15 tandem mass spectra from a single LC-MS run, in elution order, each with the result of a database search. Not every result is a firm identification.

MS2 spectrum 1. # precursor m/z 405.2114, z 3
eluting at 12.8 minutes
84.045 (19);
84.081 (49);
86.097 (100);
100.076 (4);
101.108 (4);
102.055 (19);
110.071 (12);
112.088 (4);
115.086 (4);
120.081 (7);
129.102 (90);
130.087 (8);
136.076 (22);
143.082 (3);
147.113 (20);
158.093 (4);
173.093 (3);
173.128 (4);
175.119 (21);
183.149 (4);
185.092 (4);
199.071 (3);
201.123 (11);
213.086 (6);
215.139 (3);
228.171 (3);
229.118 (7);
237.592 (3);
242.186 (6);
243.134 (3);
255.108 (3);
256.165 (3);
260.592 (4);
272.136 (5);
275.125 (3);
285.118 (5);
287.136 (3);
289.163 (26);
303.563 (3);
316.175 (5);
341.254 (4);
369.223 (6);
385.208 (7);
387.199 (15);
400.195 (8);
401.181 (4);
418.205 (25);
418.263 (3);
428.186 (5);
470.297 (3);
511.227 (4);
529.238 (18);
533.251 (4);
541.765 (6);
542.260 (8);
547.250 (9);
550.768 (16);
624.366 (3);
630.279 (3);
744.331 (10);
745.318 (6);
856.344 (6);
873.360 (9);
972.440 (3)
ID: unidentified
Observed mass: 1212.612 Da

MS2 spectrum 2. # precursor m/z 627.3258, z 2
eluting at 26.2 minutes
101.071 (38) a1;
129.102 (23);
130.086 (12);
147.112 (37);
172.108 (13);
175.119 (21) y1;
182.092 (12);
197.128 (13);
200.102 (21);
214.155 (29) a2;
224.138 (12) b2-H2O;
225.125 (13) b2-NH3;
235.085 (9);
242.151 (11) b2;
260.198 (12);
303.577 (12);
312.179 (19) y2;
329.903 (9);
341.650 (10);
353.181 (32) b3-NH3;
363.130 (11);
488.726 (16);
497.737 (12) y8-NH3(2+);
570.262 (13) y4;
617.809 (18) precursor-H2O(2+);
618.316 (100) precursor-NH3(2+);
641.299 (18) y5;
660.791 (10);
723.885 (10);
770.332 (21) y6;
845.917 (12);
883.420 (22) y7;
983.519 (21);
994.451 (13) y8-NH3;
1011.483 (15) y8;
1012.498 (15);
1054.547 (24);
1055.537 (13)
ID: QLQLEAEEHR picked at isotope +1
Reliability: 90%
Close rivals: -
Observed mass: 1252.637 Da (M+1 peak)

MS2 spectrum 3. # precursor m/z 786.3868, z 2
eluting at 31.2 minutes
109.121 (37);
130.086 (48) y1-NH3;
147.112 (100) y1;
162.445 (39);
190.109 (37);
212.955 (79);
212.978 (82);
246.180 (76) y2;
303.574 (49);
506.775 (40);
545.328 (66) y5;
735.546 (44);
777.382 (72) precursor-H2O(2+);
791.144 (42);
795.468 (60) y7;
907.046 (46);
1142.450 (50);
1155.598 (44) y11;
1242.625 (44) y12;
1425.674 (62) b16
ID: AGSGGSGSSEHLDALVK
Reliability: 90%
Close rivals: -
Observed mass: 1570.759 Da

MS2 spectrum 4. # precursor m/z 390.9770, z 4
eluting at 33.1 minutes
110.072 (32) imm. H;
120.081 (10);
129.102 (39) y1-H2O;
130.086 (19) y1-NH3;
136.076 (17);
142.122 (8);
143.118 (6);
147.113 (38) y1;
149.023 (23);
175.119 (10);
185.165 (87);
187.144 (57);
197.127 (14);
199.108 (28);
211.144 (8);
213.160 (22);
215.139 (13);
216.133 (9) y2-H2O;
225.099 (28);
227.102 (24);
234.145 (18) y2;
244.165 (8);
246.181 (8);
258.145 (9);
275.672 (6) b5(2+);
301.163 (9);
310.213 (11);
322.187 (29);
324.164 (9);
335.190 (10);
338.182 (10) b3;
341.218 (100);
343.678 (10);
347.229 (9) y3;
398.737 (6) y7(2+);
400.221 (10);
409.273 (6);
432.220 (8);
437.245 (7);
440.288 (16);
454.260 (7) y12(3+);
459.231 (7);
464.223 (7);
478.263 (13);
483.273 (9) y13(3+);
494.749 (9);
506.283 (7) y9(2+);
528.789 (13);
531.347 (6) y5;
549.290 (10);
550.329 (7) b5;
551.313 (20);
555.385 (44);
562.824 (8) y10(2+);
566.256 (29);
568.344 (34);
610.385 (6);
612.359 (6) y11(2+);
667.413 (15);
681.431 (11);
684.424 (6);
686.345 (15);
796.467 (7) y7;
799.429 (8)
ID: LSHVISQHQALLSK
Reliability: 99%
Close rivals: -
Observed mass: 1559.879 Da

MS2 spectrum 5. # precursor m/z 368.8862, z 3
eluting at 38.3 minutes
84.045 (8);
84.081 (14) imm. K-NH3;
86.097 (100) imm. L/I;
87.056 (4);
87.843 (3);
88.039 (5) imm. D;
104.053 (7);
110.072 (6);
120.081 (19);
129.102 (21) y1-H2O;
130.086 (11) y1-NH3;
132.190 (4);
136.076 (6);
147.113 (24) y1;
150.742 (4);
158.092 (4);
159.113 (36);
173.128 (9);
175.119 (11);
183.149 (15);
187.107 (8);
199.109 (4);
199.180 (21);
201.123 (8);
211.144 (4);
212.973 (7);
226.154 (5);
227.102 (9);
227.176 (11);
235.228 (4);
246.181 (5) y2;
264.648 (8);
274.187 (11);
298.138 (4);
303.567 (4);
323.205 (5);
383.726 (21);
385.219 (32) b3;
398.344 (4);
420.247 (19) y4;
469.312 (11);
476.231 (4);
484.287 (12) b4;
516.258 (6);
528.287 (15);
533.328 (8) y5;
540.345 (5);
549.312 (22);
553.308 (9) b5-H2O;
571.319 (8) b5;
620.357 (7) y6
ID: RIDVSLSSVK picked at isotope +1
Reliability: 99%
Close rivals: -
Observed mass: 1103.637 Da (M+1 peak)

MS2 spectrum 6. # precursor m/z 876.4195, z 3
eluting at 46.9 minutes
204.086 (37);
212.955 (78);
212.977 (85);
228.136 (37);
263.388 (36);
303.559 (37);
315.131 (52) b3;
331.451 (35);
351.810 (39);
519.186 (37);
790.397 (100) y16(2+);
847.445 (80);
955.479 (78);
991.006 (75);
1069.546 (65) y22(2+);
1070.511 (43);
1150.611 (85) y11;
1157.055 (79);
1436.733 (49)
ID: DAQC[Propionamide]SAASELSGPSTPLHTSSPVQGK picked at isotope +1
Reliability: 45%
Close rivals: DAQC[Propionamide]SAASELSGPSTPLHTSSPVQ[Deamidated]GK [10%]
Observed mass: 2626.237 Da (M+1 peak)

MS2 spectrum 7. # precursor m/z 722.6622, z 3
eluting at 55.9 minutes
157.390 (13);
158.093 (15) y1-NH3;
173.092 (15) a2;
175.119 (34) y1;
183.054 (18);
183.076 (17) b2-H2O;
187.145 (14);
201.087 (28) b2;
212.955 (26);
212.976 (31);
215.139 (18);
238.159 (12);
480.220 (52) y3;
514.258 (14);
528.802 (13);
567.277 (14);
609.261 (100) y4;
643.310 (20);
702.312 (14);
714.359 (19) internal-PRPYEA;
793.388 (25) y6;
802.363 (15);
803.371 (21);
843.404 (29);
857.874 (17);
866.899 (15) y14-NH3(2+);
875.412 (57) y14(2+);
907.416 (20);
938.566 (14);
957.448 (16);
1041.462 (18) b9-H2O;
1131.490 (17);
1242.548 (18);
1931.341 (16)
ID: EATDPRPYEAENAIESW[Dioxidation]R
Reliability: 40%
Close rivals: -
Observed mass: 2164.965 Da

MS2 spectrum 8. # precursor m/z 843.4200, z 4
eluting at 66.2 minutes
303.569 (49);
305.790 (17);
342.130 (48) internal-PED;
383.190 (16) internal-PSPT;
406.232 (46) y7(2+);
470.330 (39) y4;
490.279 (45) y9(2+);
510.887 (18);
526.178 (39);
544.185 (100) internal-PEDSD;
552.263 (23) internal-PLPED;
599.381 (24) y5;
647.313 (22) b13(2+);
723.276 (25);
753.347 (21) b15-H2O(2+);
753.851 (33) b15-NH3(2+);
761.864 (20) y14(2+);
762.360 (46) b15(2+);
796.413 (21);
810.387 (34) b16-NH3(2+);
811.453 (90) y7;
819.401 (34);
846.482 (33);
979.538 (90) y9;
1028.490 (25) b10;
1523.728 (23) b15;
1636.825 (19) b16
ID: APSPTPPHQDPPAETLPLPEDSDPAPDEPLIK picked at isotope +2
Reliability: 90%
Close rivals: -
Observed mass: 3369.651 Da (M+2 peak)

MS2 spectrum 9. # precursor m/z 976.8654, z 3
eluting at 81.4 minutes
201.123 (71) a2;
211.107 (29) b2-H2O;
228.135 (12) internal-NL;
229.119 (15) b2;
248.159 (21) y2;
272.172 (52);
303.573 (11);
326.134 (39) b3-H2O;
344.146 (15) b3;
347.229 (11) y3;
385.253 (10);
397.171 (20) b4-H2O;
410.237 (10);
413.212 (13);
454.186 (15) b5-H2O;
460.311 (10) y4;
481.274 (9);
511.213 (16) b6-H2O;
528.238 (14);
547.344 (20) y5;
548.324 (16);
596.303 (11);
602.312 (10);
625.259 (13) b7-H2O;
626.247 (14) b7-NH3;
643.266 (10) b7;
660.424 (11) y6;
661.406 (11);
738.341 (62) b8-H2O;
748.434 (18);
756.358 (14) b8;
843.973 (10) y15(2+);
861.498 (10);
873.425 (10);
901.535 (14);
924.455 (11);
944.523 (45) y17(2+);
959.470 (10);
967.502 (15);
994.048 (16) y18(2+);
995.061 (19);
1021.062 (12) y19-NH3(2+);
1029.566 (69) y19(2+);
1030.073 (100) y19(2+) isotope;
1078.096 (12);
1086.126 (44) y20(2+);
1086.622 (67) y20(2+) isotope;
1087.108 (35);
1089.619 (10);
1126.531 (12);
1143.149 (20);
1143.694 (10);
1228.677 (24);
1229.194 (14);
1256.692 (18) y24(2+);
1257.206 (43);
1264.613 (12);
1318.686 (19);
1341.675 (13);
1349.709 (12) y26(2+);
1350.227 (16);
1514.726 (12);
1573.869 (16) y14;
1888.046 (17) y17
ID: EVDAGGNLIAVSNLNDSDKLQLLSLVTK picked at isotope +2
Reliability: 99%
Close rivals: -
Observed mass: 2927.574 Da (M+2 peak)

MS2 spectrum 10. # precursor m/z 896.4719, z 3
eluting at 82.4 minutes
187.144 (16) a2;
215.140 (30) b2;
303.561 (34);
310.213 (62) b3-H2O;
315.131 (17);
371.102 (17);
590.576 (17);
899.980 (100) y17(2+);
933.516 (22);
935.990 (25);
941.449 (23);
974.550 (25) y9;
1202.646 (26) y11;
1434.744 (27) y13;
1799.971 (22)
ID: LTLVC[Propionamide]ESAPGPITMDLTGDLEALKK picked at isotope +1
Reliability: 60%
Close rivals: -
Observed mass: 2686.394 Da (M+1 peak)

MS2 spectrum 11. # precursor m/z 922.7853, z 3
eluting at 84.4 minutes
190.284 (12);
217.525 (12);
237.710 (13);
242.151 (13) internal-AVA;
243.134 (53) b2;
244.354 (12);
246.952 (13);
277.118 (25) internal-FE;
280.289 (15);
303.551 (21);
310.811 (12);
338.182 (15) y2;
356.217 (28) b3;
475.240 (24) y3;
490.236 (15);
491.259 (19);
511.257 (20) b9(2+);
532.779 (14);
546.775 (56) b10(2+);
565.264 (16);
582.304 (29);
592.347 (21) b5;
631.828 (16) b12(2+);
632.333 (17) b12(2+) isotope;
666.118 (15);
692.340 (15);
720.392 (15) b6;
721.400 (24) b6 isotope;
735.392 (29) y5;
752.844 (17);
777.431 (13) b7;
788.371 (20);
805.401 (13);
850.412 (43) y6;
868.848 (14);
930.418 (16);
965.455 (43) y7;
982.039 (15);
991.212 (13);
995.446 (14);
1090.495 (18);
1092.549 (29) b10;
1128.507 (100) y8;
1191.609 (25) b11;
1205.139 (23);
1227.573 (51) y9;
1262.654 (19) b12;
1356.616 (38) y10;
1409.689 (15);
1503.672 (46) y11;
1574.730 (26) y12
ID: LELVHQGPM[Oxidation]AVAFEVYDDFLHYR picked at isotope +1
Reliability: 95%
Close rivals: -
Observed mass: 2765.334 Da (M+1 peak)

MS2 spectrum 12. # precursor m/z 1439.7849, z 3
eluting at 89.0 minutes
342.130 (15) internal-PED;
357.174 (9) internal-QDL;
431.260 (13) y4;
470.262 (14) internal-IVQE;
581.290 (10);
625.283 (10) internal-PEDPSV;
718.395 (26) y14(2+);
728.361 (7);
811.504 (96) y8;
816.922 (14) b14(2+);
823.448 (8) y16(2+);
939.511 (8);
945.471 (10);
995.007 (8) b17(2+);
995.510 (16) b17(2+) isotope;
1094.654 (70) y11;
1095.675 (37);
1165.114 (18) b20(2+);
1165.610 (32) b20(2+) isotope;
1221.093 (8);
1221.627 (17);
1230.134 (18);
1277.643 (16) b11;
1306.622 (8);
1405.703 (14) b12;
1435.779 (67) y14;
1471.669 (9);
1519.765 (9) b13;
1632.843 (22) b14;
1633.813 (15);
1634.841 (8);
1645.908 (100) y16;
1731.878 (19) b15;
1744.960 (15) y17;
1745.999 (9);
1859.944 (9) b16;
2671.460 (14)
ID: VNLSQDLEHQLQNIVQELNLEIVPIPEDPSVPVALNLGK picked at isotope +2
Reliability: 85%
Close rivals: VNLSQDLEHQLQNIVQELN[Deamidated]LEIVPIPEDPSVPVALNLGK picked at isotope +1 [5%]
Observed mass: 4316.333 Da (M+2 peak)

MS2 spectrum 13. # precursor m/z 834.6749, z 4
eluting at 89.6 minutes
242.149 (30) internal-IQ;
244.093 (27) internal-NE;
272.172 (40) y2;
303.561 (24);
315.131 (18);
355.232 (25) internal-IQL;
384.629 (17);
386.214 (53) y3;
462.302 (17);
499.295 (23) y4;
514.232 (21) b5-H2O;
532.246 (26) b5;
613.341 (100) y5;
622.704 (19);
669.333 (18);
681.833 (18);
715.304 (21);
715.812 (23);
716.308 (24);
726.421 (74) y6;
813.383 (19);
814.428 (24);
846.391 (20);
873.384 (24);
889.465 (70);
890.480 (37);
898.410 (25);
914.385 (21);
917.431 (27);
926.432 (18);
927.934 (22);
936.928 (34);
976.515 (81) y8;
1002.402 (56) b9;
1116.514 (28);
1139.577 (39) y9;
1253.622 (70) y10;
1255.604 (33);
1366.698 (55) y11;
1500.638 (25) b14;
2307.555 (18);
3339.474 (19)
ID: IAMESPDEEIANEAIQLIINYSYINLNPR picked at isotope +2
Reliability: 90%
Close rivals: -
Observed mass: 3334.670 Da (M+2 peak)

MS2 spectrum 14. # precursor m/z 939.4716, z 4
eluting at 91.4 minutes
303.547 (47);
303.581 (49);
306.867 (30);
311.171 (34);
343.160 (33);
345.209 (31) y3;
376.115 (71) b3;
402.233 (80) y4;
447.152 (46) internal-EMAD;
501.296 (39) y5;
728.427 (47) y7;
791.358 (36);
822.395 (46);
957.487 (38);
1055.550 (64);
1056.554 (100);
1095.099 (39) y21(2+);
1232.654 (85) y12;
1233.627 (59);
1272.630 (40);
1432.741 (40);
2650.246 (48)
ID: DMEMADITNESTIISELVQTVSLGGNYLLNVGPTK picked at isotope +2
Reliability: 55%
Close rivals: -
Observed mass: 3753.857 Da (M+2 peak)

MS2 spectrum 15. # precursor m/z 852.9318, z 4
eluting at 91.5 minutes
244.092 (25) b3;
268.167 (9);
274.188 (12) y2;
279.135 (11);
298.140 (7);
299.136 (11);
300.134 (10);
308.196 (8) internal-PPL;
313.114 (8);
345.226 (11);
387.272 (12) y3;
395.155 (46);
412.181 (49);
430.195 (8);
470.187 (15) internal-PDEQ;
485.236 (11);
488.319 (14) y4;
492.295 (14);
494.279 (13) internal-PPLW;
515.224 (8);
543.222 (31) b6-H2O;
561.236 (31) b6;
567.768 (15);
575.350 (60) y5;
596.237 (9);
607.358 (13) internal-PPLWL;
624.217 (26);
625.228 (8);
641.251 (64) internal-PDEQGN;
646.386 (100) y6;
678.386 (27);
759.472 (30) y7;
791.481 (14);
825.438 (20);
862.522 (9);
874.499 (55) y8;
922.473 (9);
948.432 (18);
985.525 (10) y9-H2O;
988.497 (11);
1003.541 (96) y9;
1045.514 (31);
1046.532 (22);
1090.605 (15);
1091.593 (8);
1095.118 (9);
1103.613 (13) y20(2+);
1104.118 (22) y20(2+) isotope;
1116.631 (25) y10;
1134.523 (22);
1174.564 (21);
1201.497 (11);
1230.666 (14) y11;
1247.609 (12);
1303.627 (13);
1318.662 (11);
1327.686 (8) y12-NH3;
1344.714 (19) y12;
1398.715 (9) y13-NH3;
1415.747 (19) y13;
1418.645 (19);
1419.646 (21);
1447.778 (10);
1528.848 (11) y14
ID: GADMSVPDEQGNPPLWLALANNLEDIASTLVR picked at isotope +2
Reliability: 98%
Close rivals: -
Observed mass: 3407.698 Da (M+2 peak)

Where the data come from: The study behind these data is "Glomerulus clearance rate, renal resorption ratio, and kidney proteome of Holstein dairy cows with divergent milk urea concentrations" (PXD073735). The sample originates from Bos taurus. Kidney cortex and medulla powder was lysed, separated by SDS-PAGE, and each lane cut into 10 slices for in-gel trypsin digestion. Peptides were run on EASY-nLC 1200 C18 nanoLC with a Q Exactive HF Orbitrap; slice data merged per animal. Recorded for this sample: strain: German Holstein; material: kidney cortex and medulla; medium: total mixed ration, 15% crude protein. Digestion enzyme: trypsin. The spectra were recorded on Q Exactive HF.